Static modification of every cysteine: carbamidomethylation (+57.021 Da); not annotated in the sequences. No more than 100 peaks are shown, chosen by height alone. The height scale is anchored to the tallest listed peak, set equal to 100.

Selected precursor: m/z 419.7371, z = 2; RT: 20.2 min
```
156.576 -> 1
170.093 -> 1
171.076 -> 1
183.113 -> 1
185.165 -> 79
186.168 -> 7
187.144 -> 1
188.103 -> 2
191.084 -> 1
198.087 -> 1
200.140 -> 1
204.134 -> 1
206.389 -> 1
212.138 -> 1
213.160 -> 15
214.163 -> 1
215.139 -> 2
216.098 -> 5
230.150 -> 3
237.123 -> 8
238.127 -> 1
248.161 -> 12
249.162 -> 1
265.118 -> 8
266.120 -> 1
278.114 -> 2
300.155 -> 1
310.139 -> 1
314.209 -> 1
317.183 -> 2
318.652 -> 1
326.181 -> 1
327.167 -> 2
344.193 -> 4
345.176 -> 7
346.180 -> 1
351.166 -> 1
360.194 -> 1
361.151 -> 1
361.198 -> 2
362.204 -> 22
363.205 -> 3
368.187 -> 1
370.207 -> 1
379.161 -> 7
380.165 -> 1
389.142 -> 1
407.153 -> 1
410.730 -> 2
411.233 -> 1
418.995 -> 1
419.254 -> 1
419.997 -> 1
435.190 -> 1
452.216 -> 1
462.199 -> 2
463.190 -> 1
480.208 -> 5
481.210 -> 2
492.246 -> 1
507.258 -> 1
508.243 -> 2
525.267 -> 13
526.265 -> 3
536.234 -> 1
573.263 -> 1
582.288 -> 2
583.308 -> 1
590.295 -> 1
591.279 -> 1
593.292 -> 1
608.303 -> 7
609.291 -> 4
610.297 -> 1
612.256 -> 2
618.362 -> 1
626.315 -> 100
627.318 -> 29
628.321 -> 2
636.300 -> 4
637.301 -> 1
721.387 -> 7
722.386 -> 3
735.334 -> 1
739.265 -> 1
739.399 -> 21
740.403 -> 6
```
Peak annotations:
- y2, 248.161
- y3, 362.204
- y4, 525.267
- y5, 626.315
- y6, 739.399
- y6++, 370.207
- b2, 213.160
- b3, 314.209
- y2-H2O, 230.150
- y3-H2O, 344.193
- y3-NH3, 345.176
- y4-H2O, 507.258
- y4-NH3, 508.243
- y5-H2O, 608.303
- y5-NH3, 609.291
- y6-H2O, 721.387
- y6-H2O++, 361.198
- a2, 185.165
- p-H2O++, 410.730
- int IT-CO, 187.144
- int NT-CO, 188.103
- int NT-H2O, 198.087
- int IT, 215.139
- int NT, 216.098
- int TY-CO, 237.123
- int TY, 265.118
- int YN, 278.114
- int TYN-H2O, 361.151
- int TYN, 379.161
- int TYNT, 480.208
- int ITYN, 492.246
- a2 isotope, 186.168
- b2 isotope, 214.163
- int TY-CO isotope, 238.127
- y2 isotope, 249.162
- int TY isotope, 266.120
- y3-NH3 isotope, 346.180
- y3 isotope, 363.205
- int TYN isotope, 380.165
- p-H2O++ isotope, 411.233
- int TYNT isotope, 481.210
- y5-NH3 isotope, 610.297
- y5 isotope, 627.318
- y5 2nd isotope, 628.321
- y6-H2O isotope, 722.386
- y6 isotope, 740.403
Best match: VITYNTK 0.99
Calculated mass: 837.4596 Da | Mass error: +0.0 ppm | Share of listed intensity explained: 90% | Cleavages seen: 5 of 6 | Protein match: Molybdopterin-synthase adenylyltransferase (moeB, O67348) | Residues: 103-109 | Measured neutral mass: 837.460 Da | Order not fixed by the main ion series: T6-K7

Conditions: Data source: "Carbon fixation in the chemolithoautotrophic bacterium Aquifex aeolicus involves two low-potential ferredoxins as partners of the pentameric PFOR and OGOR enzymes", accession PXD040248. organism=Aquifex aeolicus. Experimental condition: strain: VF5; material: cells; medium: SME mineral medium with H2/CO2 and thiosulfate; time: late exponential phase; extract: soluble fraction. Cleaved with trypsin. Fragmentation by HCD; spectra measured on Q Exactive.